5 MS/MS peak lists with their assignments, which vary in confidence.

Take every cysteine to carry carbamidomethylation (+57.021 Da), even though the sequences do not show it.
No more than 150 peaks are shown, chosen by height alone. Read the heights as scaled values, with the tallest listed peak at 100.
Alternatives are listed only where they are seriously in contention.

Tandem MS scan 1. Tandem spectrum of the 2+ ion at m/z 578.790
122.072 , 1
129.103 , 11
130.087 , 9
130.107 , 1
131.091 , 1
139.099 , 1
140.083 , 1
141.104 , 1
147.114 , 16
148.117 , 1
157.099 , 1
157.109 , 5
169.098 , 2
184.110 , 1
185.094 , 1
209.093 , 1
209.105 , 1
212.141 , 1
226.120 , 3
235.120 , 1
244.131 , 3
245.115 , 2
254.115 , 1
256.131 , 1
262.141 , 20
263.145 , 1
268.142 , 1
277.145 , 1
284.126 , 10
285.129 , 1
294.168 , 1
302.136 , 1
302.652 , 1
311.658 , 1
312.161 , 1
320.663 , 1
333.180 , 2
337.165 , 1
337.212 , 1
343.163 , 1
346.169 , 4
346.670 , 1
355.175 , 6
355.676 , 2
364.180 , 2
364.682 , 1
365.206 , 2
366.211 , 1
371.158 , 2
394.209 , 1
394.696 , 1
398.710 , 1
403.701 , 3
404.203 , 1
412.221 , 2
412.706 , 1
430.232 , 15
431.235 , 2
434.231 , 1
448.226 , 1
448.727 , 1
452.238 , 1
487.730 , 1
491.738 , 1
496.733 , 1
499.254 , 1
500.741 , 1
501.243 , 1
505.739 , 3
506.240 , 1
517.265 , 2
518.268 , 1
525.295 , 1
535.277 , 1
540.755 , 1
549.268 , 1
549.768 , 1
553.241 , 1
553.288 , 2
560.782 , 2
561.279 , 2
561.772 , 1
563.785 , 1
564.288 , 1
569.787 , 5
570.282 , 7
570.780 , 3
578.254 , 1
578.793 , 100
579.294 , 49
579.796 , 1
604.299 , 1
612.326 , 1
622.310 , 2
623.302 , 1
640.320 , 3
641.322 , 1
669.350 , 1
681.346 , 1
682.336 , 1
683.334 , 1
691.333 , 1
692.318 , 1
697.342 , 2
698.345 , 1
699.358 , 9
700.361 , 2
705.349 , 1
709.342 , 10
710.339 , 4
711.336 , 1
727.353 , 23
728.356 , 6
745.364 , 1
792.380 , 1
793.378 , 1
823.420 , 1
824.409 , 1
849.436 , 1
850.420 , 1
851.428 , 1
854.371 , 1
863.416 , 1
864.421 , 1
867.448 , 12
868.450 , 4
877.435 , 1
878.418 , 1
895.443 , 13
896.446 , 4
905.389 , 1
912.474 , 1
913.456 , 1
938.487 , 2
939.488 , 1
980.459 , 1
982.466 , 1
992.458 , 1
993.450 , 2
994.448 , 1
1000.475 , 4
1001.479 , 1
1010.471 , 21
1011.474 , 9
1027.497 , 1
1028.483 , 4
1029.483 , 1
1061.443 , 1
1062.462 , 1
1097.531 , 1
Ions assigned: none
Ranking: unassigned

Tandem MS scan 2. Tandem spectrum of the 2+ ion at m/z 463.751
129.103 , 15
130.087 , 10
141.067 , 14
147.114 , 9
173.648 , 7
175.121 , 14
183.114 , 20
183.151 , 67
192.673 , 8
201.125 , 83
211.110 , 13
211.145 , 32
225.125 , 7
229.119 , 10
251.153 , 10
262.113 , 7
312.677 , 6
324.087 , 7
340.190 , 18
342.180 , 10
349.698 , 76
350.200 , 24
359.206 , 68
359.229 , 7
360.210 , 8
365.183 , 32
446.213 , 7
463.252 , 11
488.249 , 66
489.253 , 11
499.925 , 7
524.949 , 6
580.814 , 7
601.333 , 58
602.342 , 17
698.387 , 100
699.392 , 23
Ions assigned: 175.121 [y(1)] | 359.206 [y(3)] | 488.249 [y(4)] | 601.333 [y(5)] | 698.387 [y(6)] | 349.698 [y(6)^2] | 229.119 [b(2)] | 342.180 [y(3)-NH3] | 211.110 [b(2)-H2O] | 201.125 [a(2)] | 183.151 [internal PL-CO] | 211.145 [internal PL] | 340.190 [internal PLE] | 350.200 [y(6)^2 iso1] | 360.210 [y(3) iso1] | 489.253 [y(4) iso1] | 602.342 [y(5) iso1] | 699.392 [y(6) iso1]
Ranking:
1) EVPLEPSR (prob. 90%)
Modified residues: none; Calculated monoisotopic mass: 925.4869 Da; Share of listed intensity explained: 78%; Backbone bonds with an ion: 5 of 7

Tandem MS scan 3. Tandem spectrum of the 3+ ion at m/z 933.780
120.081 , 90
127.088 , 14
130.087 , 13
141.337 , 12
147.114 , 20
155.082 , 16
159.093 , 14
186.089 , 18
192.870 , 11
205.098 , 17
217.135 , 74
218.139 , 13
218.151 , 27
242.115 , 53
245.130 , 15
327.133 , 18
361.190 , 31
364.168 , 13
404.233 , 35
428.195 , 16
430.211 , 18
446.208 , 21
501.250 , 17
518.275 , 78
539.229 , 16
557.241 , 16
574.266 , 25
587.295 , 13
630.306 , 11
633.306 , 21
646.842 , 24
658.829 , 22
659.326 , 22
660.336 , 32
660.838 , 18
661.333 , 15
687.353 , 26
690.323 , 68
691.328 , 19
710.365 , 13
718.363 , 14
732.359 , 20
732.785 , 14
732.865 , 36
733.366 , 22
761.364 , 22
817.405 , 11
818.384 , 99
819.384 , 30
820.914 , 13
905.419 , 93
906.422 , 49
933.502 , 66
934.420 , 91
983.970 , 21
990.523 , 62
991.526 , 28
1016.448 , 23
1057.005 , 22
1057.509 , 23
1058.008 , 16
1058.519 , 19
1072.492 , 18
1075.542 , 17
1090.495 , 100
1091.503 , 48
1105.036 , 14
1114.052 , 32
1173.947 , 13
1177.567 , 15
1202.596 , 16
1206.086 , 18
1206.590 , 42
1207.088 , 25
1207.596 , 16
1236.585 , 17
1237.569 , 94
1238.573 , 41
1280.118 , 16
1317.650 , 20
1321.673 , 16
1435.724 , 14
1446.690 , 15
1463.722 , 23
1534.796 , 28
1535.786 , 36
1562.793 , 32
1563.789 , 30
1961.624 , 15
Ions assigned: none
Ranking: unknown

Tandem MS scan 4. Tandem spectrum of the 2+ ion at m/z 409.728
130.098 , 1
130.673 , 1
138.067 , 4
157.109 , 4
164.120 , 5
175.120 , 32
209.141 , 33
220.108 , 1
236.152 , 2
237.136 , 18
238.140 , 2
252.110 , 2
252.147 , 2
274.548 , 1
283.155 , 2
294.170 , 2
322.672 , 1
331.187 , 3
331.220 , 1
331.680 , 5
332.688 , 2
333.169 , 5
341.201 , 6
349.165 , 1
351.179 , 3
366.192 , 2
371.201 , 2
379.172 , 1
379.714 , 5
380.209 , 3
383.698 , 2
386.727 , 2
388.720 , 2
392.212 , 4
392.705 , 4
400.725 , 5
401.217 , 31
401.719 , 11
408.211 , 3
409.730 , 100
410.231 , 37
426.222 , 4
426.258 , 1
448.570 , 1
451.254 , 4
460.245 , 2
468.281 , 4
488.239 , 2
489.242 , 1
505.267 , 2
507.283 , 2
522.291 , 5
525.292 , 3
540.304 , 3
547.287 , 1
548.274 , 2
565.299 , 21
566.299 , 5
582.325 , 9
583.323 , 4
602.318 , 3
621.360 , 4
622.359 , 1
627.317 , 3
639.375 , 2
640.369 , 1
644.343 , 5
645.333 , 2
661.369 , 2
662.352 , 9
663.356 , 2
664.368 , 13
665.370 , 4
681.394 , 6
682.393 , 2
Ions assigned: none
Ranking: none found

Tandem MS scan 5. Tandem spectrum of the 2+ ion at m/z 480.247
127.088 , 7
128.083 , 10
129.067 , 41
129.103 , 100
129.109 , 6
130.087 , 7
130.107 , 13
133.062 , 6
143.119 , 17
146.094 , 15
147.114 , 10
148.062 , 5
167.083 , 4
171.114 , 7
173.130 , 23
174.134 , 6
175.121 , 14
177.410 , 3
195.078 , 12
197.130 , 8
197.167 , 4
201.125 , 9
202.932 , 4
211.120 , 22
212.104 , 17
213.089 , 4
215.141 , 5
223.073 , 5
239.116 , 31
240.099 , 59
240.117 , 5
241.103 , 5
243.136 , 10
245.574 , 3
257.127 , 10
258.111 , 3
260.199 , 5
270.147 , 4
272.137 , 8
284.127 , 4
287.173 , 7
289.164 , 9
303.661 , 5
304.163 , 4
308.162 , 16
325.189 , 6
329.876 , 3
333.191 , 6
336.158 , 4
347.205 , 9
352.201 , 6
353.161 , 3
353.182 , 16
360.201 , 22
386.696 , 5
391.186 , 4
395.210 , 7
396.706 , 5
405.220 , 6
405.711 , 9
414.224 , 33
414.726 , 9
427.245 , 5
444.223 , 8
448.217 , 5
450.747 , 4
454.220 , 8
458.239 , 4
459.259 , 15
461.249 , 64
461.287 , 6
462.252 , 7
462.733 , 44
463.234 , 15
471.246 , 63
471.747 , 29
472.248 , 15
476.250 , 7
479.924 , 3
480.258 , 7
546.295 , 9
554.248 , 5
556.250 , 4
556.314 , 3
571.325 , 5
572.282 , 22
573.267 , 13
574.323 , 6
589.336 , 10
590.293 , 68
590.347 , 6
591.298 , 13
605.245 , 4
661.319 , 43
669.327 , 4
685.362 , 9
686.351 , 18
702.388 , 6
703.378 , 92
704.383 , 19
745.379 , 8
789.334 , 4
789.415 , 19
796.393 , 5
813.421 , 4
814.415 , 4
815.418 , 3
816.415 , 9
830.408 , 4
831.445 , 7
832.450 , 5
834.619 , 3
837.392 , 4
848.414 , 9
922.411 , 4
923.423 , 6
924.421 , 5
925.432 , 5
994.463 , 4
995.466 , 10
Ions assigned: none
Ranking: unknown

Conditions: The biological source of the sample is Trichoplusia ni. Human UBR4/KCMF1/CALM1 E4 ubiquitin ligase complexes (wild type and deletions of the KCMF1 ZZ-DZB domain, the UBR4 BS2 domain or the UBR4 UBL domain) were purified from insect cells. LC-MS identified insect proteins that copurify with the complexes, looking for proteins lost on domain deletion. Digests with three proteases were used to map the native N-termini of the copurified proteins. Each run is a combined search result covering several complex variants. Experimental condition: strain: High Five cells; material: purified recombinant human UBR4/KCMF1/CALM1 complex with copurified insect proteins; extract: HisTrap affinity and size-exclusion purification. Digestion protease: trypsin. Spectra were acquired by HCD fragmentation; the instrument was Orbitrap Exploris 480.